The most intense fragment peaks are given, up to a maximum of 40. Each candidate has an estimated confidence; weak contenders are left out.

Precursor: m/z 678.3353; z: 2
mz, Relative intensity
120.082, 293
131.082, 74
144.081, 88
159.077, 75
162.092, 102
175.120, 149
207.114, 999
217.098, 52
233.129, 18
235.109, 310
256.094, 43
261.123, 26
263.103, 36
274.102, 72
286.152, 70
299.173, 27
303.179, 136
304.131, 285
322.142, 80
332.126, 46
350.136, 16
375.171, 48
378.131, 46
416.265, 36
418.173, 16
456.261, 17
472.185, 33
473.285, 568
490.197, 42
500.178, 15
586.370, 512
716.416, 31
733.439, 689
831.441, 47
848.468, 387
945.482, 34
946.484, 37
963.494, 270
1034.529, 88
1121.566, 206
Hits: {"SFSADN[Deamidated]FIGIQR": "almost certain"}
Formula: C60H90N16O20; Monoisotopic mass: 1354.6517 Da; Intensity explained: 94%; Backbone bonds with an ion: 10 of 11; Neutral mass: 1354.656 Da; Residues the ladder does not order: S1-F2
Fragment annotation: [(120.082, "imm. F"), (131.082, "int(SA-CO)"), (159.077, "int(SA)"), (175.120, "y1"), (207.114, "a2"), (217.098, "b2-H2O"), (235.109, "b2"), (256.094, "int(SAD-H2O)"), (263.103, "int(N[Deamidated]F)"), (274.102, "int(SAD)"), (286.152, "y2-NH3"), (299.173, "int(GIQ)"), (303.179, "y2"), (304.131, "b3-H2O"), (322.142, "b3"), (375.171, "b4-H2O"), (378.131, "int(DN[Deamidated]F)"), (416.265, "y3"), (456.261, "y4-NH3"), (473.285, "y4"), (490.197, "b5-H2O"), (586.370, "y5"), (716.416, "y6-NH3"), (733.439, "y6"), (831.441, "y7-NH3"), (848.468, "y7"), (945.482, "y8-H2O"), (946.484, "y8-H2O 13C"), (963.494, "y8"), (1034.529, "y9"), (1121.566, "y10")]

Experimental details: Taxonomy: Homo sapiens. The digesting enzyme was trypsin. Tandem mass spectra were obtained by HCD.